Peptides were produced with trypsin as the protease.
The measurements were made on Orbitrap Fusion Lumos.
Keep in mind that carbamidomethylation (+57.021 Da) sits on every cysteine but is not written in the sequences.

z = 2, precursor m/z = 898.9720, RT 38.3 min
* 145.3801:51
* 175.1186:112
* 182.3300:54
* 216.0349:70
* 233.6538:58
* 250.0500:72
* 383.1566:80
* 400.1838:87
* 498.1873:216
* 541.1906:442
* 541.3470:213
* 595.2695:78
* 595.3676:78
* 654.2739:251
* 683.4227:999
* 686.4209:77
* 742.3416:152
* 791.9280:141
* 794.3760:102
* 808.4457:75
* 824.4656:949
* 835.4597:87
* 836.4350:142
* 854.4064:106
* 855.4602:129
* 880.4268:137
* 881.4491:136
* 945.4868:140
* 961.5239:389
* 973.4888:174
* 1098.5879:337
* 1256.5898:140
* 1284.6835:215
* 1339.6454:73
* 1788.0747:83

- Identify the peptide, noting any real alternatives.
  VDANISVHHPGEPLGVR
Match confidence: high
Other possibilities: none found

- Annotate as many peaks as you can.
  824.47 -> y8; 961.52 -> y9; 1098.59 -> y10; 1284.68 -> y12; 541.35 -> y5; 973.49 -> b9; 836.44 -> b8; 791.93 -> y15²⁺; 945.49 -> a9; 175.12 -> y1; 400.18 -> b4; 383.16 -> b4-NH3

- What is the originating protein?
  Glutamyl-tRNA(Gln) amidotransferase subunit B, mitochondrial (GATB, O75879), residues 260 to 276.

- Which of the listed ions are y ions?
  y1, y5, y8, y9, y10, y12 and y15.